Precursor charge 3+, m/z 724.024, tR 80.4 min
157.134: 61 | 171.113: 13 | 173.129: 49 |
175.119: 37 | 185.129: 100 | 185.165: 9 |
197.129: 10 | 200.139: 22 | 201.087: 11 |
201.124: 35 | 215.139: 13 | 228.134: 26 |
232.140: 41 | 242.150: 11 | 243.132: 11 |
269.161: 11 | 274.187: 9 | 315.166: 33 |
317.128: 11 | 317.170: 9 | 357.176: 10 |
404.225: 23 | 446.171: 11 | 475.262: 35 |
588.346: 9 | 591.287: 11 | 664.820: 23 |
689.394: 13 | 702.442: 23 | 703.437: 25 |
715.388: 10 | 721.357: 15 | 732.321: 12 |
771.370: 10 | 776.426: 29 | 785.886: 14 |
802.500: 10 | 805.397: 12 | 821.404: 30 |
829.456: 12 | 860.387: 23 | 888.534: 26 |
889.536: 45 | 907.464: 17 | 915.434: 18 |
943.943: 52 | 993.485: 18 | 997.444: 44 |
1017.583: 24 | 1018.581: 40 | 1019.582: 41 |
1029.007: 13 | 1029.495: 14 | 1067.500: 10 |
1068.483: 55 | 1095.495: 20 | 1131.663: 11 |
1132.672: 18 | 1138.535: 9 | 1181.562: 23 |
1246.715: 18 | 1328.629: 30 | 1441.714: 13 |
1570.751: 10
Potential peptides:
1. IAVGGMAEIFLAHQQQEDGR (prob. 90%)
Mods: none | Chemical formula: C93H148N28O30S | Calculated mass: 2169.0637 Da | Intensity explained: 50% | Cleavages seen: 15 of 19 | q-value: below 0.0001 | Source protein: Serine/threonine protein kinase (MXAN_5116, Q1D253) | Species: Myxococcus xanthus | Precursor neutral mass: 2169.050 Da | Order not shown by the fragments: G5-M6, Q15-D18
Ion assignments: 175.119 = y1 +R | 232.140 = y2 +G | 732.321 = y6 | 860.387 = y7 +Q | 997.444 = y8 +H | 1068.483 = y9 +A | 1181.562 = y10 +L | 591.287 = y10 2+ | 1328.629 = y11 +F | 664.820 = y11 2+ | 1441.714 = y12 +I | 721.357 = y12 2+ | 1570.751 = y13 +E | 785.886 = y13 2+ | 821.404 = y14 2+ +A | 915.434 = y16 2+ +GM | 943.943 = y17 2+ +G | 993.485 = y18 2+ +V | 1029.007 = y19 2+ +A | 185.129 = b2 +IA | 157.134 = a2 | 171.113 = int AV | 201.087 = int AE | 215.139 = int EI-CO | 228.134 = int AVG | 243.132 = int EI | 317.128 = int GGMA
Likely also present: IQDTTAASLEAC[Carbamidomethyl]MSTIAGTAR, charge 3, m/z 723.35; its peaks: 242.150 = b2 | 357.176 = b3 | 404.225 = y4 | 475.262 = y5 | 588.346 = y6 | 689.394 = y7 | 776.426 = y8 | 907.464 = y9 | 1067.500 = y10 | 1138.535 = y11

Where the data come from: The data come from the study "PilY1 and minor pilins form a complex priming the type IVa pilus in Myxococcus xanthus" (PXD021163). The sample comes from Myxococcus xanthus DK 1622. The sample: strain: DK1622 derivative. Digest: trypsin. MS used: Q Exactive.